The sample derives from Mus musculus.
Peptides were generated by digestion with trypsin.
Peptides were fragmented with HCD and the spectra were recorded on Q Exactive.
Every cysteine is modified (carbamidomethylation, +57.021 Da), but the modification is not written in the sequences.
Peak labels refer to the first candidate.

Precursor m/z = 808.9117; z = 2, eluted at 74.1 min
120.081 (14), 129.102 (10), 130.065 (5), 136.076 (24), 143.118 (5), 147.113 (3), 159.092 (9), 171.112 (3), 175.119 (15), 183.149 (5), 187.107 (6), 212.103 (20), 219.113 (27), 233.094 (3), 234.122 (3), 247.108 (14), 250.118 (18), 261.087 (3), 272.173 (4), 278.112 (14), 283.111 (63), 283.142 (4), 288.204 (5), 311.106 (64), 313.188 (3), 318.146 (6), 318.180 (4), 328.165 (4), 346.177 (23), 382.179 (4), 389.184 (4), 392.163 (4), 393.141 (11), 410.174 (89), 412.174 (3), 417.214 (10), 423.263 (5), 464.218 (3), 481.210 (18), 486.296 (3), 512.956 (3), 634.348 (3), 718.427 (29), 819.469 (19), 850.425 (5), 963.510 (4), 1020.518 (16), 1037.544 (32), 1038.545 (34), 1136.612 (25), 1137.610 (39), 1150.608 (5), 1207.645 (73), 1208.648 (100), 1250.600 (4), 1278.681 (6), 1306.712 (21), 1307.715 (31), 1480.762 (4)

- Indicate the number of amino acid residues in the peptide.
  The peptide has 13 residues.

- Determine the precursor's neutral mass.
  1615.809 Da, found by subtracting 1.00728 from the m/z and multiplying the difference by 2.

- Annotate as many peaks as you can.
  175.119 (y1 +R), 288.204 (y2 +L), 718.427 (y6), 819.469 (y7 +T), 1037.544 (y8 +W[Dioxidation]), 1136.612 (y9 +V), 1207.645 (y10 +A), 1306.712 (y11 +V), 311.106 (b2 +M[Oxidation]Y), 410.174 (b3 +V), 481.210 (b4 +A), 1020.518 (y8-NH3), 247.108 (b2-CH4SO), 346.177 (b3-CH4SO), 392.163 (b3-H2O), 417.214 (b4-CH4SO), 283.111 (a2), 382.179 (a3), 143.118 (internal VA-CO), 171.112 (internal VA), 318.146 (internal VW[Dioxidation]), 389.184 (internal AVW[Dioxidation]), 136.076 (immonium Y), 159.092 (immonium W), 1038.545 (y8 13C), 1208.648 (y10 13C), 1307.715 (y11 13C)

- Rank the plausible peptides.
  M[Oxidation]YVAVW[Dioxidation]TPYGILR
Reliability: highly likely